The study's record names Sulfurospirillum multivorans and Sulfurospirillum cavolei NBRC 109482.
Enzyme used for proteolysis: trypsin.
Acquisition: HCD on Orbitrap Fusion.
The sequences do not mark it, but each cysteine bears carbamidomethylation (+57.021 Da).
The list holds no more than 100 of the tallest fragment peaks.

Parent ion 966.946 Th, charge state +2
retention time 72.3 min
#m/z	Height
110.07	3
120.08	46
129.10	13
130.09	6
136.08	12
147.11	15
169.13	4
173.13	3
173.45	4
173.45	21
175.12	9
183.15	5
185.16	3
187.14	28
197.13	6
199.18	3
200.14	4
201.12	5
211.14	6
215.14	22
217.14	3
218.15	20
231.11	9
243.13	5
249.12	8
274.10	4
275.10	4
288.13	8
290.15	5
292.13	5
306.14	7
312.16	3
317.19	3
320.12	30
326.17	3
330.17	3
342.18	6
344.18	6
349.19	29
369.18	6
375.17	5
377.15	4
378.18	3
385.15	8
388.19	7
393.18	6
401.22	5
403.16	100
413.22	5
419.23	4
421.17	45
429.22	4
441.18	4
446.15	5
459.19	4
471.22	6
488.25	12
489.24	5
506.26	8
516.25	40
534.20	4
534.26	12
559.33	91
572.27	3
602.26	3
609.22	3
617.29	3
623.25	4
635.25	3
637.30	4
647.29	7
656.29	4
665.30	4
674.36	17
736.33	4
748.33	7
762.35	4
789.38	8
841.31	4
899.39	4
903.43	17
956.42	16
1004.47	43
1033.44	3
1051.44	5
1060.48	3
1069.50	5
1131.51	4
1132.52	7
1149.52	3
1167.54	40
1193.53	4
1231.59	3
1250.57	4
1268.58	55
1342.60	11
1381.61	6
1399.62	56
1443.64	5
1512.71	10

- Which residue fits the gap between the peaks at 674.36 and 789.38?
  Gap: 115.02 | Match: aspartate (D) | Residue mass: 115.03

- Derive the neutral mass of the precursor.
  (m/z − 1.00728) × 2 = 1931.877 Da.

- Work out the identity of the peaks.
  147.11 -> y1 +K; 218.15 -> y2 +A; 349.19 -> y3 +M; 559.33 -> y5 +PI; 674.36 -> y6 +D; 789.38 -> y7 +D; 903.43 -> y8 +N; 1004.47 -> y9 +T; 1167.54 -> y10 +Y; 1268.58 -> y11 +T; 1399.62 -> y12 +M; 1512.71 -> y13 +I; 320.12 -> b3 +DGF; 421.17 -> b4 +T; 534.26 -> b5 +I; 665.30 -> b6 +M; 129.10 -> y1-H2O; 130.09 -> y1-NH3; 200.14 -> y2-H2O; 201.12 -> y2-NH3; 1149.52 -> y10-H2O; 1250.57 -> y11-H2O; 1381.61 -> y12-H2O; 403.16 -> b4-H2O; 516.25 -> b5-H2O; 647.29 -> b6-H2O; 748.33 -> b7-H2O; 292.13 -> a3; 393.18 -> a4; 506.26 -> a5; 637.30 -> a6; 183.15 -> int(PI-CO); 187.14 -> int(TI-CO); 197.13 -> int(TI-H2O); 211.14 -> int(PI); 215.14 -> int(TI); 231.11 -> int(FT-H2O); 249.12 -> int(FT); 288.13 -> int(GFT-H2O); 306.14 -> int(GFT); 326.17 -> int(DPI); 342.18 -> int(PIM); 413.22 -> int(PIMA); 419.23 -> int(GFTI); 446.15 -> int(TNDD); 120.08 -> imm(F); 136.08 -> imm(Y)

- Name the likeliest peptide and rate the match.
  DGFTIMTYTNDDPIMAK - 0.90

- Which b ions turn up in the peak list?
  b3, b4, b5 and b6.

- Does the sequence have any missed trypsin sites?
  None present.